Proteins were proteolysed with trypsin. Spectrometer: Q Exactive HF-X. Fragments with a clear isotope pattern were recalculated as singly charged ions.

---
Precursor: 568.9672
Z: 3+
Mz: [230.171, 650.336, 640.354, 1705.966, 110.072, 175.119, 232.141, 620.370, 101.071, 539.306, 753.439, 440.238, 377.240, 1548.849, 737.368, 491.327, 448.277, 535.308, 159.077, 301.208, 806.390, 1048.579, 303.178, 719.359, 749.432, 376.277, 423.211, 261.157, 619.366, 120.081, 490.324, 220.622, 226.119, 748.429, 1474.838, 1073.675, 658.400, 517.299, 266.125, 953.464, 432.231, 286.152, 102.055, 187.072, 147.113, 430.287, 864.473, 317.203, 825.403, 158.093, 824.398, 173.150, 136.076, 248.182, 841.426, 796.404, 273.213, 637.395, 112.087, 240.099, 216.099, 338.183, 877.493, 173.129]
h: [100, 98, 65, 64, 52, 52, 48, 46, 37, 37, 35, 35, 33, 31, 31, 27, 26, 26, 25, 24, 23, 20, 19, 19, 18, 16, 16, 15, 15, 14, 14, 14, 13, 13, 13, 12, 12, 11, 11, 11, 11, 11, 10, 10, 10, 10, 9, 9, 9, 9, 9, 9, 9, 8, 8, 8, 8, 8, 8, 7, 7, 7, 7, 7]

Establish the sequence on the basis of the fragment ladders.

Taking the precursor at m/z 568.9672 with its charge of 3+, we get a neutral mass of 1703.880 Da.

Reading from the C-terminal end, the y series starts at water plus a proton (19.018):
y1 175.119: +156.101 = R
y2 303.178: +128.059 = Q
y3 440.238: +137.060 = H
y4 539.306: +99.068 = V
y5 640.354: +101.048 = T
y6 753.439: +113.085 = L/I
Remainder from the last y ion to MH+: 951.45 = residues left unassigned

Stepping through the b ions from the N-terminus, beginning from a proton (1.007):
b1 301.208: +300.201 = A with the terminal +229.16
b2 448.277: +147.069 = F
b3 535.308: +87.031 = S
b4 650.336: +115.028 = D
b5 737.368: +87.032 = S
b6 824.398: +87.030 = S

b 824.398 plus y 753.439 differs from the neutral mass plus two protons by 128.06 = Q

Assigned peptide [+229.1629]-AFSDSSQLTVHQR, theoretical mass 1703.879 Da. The masses do not tell L from I, so that choice is not read from the ladders.

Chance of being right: 99%
Annotation:
mz,ion
101.071,immonium Q
110.072,immonium H
112.087,immonium R-17
120.081,immonium F
158.093,y1-17
175.119,y1
216.099,int. SQ
220.622,y3^2
230.171,whole tag
266.125,int. HQ
273.213,a1
286.152,y2-17
301.208,b1
303.178,y2
338.183,int. TVH
423.211,y3-17
440.238,y3
448.277,b2
517.299,b3-18
535.308,b3
539.306,y4
640.354,y5
650.336,b4
719.359,b5-18
737.368,b5
753.439,y6
796.404,a6
806.390,b6-18
824.398,b6
825.403,b6 iso1
864.473,y7-17